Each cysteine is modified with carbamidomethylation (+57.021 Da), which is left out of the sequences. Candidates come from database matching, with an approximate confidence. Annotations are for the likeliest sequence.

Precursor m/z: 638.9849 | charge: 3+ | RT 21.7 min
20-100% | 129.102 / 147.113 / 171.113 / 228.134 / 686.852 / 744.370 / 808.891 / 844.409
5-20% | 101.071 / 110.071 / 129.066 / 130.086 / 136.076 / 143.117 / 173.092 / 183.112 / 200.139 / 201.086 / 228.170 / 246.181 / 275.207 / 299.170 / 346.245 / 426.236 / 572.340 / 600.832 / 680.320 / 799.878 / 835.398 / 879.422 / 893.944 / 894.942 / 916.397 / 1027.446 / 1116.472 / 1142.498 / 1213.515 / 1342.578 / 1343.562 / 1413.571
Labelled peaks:
147.113,y1 +K
275.207,y2 +K
346.245,y3 +A
572.340,y5 +PE
600.832,y10 2+
686.852,y12 2+ +GD
744.370,y13 2+ +D
808.891,y14 2+ +E
844.409,y15 2+ +A
893.944,y16 2+ +V
129.066,b2 +GA
228.134,b3 +V
299.170,b4 +A
129.102,y1-H2O
130.086,y1-NH3
799.878,y14-H2O 2+
835.398,y15-H2O 2+
101.071,a2
200.139,a3
143.117,int(AV-CO)
171.113,int(AV)
173.092,int(AE-CO)
201.086,int(AE)
426.236,int(PEAK)
Sequences that fit: {"GAVAEDGDELRTEPEAKK": "99%"}
PTMs: none; Monoisotopic mass: 1913.9330 Da; Mass error: -0.1 ppm; Share of listed intensity explained: 80%; Bonds covered: 10 of 17; Taxon: Homo sapiens; Stretches of unproven order: G1-A2, G7-D8, E9-E13, P14-E15

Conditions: Sample source (organism): Homo sapiens. Enzyme used for proteolysis: trypsin. Instrument: Orbitrap Exploris 240 (fragmentation by HCD).